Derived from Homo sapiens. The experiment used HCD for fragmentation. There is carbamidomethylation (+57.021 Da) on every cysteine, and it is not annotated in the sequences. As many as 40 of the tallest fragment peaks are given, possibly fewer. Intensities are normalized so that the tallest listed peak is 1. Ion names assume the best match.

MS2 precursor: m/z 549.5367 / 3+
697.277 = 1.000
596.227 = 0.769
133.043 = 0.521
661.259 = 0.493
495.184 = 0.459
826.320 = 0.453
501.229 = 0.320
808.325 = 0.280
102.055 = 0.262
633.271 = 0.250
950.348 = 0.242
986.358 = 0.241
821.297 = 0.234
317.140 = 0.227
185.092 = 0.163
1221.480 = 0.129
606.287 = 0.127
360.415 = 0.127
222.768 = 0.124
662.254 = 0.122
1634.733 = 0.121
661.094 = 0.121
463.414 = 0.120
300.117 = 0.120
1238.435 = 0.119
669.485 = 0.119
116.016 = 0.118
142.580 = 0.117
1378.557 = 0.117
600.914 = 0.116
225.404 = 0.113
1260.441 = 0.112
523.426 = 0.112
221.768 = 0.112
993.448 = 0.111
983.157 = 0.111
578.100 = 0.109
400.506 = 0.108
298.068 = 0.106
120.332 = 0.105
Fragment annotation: none made
Putative peptide: no peptide assigned
Measured neutral mass: 1645.588 Da